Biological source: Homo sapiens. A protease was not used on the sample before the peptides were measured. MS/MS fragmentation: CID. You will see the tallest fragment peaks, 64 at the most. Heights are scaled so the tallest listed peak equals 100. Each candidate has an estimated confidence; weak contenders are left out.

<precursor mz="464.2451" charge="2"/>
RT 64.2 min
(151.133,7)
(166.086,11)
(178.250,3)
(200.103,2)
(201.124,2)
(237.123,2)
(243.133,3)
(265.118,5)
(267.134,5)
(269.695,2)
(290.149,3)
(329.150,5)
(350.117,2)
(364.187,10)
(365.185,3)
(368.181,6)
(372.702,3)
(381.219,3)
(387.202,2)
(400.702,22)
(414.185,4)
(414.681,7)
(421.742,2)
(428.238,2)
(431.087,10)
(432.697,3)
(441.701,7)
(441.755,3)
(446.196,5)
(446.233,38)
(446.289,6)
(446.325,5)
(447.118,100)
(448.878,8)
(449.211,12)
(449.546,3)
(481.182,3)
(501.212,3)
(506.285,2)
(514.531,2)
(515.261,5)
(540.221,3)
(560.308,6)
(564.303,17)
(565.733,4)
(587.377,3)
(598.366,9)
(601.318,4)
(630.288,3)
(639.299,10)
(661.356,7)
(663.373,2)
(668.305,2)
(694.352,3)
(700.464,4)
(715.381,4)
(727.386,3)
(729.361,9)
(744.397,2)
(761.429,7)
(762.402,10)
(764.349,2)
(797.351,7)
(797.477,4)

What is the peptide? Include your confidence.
{"TYVPVTTF": 0.99}

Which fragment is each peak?
166.086 y1, 237.123 a2, 265.118 b2, 267.134 y2, 364.187 b3, 368.181 y3, 560.308 b5, 564.303 y5, 661.356 b6, 663.373 y6, 744.397 b7-H2O, 762.402 b7